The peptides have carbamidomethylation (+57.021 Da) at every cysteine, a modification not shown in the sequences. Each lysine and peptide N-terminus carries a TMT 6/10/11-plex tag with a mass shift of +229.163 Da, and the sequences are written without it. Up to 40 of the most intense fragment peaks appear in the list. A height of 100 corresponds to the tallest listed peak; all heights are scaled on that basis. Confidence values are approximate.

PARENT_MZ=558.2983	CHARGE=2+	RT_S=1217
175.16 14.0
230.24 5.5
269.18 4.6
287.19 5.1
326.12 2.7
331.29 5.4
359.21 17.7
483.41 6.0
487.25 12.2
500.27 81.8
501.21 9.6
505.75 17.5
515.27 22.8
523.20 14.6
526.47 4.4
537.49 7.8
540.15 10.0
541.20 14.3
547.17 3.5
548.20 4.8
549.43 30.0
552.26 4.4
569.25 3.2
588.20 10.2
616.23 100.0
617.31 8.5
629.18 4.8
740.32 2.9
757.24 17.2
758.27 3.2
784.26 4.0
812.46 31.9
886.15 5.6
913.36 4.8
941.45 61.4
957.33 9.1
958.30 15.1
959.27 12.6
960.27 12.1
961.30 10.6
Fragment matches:
y1 175.16
y4 500.27
y5 629.18
y6 757.24
b1 359.21
b2 487.25
b3 616.23
b5 812.46
b6 941.45
y2-NH3 287.19
y6-NH3 740.32
a1 331.29
a3 588.20
prec-H2O^2+ 549.43
y4 isotope 501.21
b3 isotope 617.31
y6 isotope 758.27
Rank 1: EQEPVER [high, 99%]
Formula: C44[13C]4H79N12[15N]O17
Explained intensity: 68%
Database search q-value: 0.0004
Source protein: Death-inducer obliterator 1 (Dido1, Q8C9B9)
Taxon: Mus musculus
Order taken from the database: P4-V5

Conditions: Sample origin: Mus musculus. Cleavage enzyme: trypsin. Peptides were fragmented with CID. Fragment masses are of low resolution, good to about 0.5 m/z.